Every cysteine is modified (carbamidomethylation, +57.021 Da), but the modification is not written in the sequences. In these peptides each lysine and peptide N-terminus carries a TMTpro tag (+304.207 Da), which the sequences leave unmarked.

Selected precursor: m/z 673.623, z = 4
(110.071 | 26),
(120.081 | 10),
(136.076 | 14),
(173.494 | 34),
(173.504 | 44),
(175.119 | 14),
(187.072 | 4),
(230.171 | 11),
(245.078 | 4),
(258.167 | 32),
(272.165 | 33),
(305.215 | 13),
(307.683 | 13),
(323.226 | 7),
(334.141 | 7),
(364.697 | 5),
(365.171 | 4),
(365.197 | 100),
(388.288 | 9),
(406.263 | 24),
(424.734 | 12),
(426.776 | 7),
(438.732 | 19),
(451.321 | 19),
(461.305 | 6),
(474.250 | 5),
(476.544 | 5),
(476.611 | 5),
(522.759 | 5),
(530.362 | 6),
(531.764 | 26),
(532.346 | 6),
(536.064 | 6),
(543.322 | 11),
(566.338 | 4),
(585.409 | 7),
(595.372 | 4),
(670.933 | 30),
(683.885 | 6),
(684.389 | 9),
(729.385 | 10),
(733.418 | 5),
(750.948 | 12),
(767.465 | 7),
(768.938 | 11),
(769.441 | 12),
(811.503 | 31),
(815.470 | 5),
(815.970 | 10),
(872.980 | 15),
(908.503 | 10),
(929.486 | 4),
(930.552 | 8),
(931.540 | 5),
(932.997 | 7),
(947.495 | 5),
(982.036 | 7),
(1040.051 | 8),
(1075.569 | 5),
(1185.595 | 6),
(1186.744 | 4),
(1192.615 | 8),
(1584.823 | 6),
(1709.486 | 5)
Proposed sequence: THADFADECPKPELLAIR
Reliability: 90%
PTMs: only the fixed ones
Elemental formula: C107[13C]14H193N27[15N]4O35S
Calculated mass: 2690.4347 Da
Cleavages seen: 12 of 17
Organism: Mus musculus
Peak assignments:
(110.071 | 26) <Imm-H>,
(120.081 | 10) <Imm-F>,
(136.076 | 14) <?>,
(173.494 | 34) <?>,
(173.504 | 44) <?>,
(175.119 | 14) <y1>,
(187.072 | 4) <int. AD>,
(230.171 | 11) <?>,
(245.078 | 4) <int. DE>,
(258.167 | 32) <?>,
(272.165 | 33) <b2++>,
(305.215 | 13) <whole tag>,
(307.683 | 13) <b3++>,
(323.226 | 7) <?>,
(334.141 | 7) <int. ADF>,
(364.697 | 5) <?>,
(365.171 | 4) <?>,
(365.197 | 100) <b4++>,
(388.288 | 9) <?>,
(406.263 | 24) <b1>,
(424.734 | 12) <?>,
(426.776 | 7) <?>,
(438.732 | 19) <b5++>,
(451.321 | 19) <?>,
(461.305 | 6) <?>,
(474.250 | 5) <b6++>,
(476.544 | 5) <?>,
(476.611 | 5) <?>,
(522.759 | 5) <b7-H2O++>,
(530.362 | 6) <int. PK>,
(531.764 | 26) <b7++>,
(532.346 | 6) <?>,
(536.064 | 6) <?>,
(543.322 | 11) <b2>,
(566.338 | 4) <?>,
(585.409 | 7) <y5>,
(595.372 | 4) <?>,
(670.933 | 30) <y9++>,
(683.885 | 6) <?>,
(684.389 | 9) <?>,
(729.385 | 10) <b4>,
(733.418 | 5) <?>,
(750.948 | 12) <y10++>,
(767.465 | 7) <?>,
(768.938 | 11) <?>,
(769.441 | 12) <?>,
(811.503 | 31) <y7>,
(815.470 | 5) <y11++>,
(815.970 | 10) <y11++ isotope>,
(872.980 | 15) <y12++>,
(908.503 | 10) <y13++>,
(929.486 | 4) <b6-H2O>,
(930.552 | 8) <?>,
(931.540 | 5) <?>,
(932.997 | 7) <?>,
(947.495 | 5) <b6>,
(982.036 | 7) <y14++>,
(1040.051 | 8) <?>,
(1075.569 | 5) <?>,
(1185.595 | 6) <?>,
(1186.744 | 4) <?>,
(1192.615 | 8) <?>,
(1584.823 | 6) <?>,
(1709.486 | 5) <?>

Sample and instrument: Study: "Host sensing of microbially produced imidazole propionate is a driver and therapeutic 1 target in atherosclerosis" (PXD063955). The sample is from Mus musculus. Proteins were proteolysed with trypsin. Instrument: Orbitrap Fusion, HCD.